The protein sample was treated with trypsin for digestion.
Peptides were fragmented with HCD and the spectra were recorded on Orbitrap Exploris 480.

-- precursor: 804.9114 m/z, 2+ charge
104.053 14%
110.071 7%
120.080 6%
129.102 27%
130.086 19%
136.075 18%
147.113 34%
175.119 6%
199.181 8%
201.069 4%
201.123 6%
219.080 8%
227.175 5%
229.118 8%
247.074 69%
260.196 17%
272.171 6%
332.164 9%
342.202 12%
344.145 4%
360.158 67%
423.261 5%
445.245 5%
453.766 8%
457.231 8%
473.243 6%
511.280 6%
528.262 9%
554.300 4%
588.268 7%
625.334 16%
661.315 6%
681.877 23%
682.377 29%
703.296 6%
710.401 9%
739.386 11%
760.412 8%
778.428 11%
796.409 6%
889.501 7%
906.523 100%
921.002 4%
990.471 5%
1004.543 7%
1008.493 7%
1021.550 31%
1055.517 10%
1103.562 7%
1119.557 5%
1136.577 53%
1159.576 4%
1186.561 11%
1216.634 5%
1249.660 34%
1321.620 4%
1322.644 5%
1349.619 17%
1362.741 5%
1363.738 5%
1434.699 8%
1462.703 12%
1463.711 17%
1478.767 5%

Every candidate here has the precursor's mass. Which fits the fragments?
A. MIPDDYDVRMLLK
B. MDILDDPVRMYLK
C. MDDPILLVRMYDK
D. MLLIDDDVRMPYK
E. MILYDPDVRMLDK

B, MDILDDPVRMYLK. Number of matched b and y ions: 5 for A, 25 for B, 6 for C, 3 for D and 4 for E.

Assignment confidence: 0.99
Peak identities:
- 906.523: y7
- 247.074: b2
- 360.158: b3
- 1136.577: y9
- 1249.660: y10
- 147.113: y1
- 1021.550: y8
- 682.377: y11^2+ isotope
- 129.102: y1-18
- 681.877: y11^2+
- 130.086: y1-17
- 136.075: Y immonium
- 260.196: y2
- 1349.619: b11
- 1463.711: b12 isotope
- 625.334: y10^2+
- 104.053: M immonium
- 342.202: int DIL
- 1462.703: b12
- 1186.561: b10
- 739.386: y12^2+
- 1055.517: b9
- 528.262: b9^2+
- 332.164: a3
- 710.401: y5
- 760.412: int PVRMYL
- 199.181: int IL-28
- 219.080: a2
- 457.231: int DILD
- 229.118: int DI
- 453.766: y7^2+
- 889.501: y7-17
- 588.268: b5
- 511.280: y8^2+
- 201.123: int DI-28
- 703.296: b6
- 473.243: b4
- 1363.738: y11 isotope
- 227.175: int IL
- 1119.557: y9-17
- 1362.741: y11
- 445.245: a4
- 423.261: y3
- 554.300: y4
- 1321.620: a11
- 344.145: int LDD